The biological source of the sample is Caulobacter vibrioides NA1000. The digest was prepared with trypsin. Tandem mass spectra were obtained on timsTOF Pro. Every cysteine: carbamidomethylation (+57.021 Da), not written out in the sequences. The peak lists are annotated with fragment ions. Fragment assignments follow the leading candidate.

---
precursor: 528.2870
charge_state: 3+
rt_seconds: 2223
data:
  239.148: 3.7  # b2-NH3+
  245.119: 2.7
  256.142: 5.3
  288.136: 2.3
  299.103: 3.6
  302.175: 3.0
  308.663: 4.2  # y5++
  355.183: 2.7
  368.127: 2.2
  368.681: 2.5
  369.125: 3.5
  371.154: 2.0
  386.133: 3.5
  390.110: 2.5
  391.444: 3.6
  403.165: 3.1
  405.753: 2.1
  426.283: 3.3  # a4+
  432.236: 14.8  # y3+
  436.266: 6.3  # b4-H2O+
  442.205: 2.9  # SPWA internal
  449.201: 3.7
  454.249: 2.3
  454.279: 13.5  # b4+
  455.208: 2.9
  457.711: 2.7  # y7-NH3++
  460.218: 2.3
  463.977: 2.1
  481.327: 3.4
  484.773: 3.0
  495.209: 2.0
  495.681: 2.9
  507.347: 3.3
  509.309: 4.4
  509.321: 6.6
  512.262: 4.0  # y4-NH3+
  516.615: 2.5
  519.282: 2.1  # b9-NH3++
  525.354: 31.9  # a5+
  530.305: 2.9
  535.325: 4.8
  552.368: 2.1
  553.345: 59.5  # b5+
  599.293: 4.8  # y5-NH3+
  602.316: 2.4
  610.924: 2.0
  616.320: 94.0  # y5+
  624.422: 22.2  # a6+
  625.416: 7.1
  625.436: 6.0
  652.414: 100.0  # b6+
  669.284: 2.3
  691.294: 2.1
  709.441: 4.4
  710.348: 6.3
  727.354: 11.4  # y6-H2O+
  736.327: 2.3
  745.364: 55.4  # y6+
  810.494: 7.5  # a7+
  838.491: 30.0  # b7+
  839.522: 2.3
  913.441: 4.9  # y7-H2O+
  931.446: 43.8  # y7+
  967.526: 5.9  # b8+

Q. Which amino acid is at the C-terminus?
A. Arginine [R].

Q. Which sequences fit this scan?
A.
1. VRPTVVWESPWAR, probability 0.99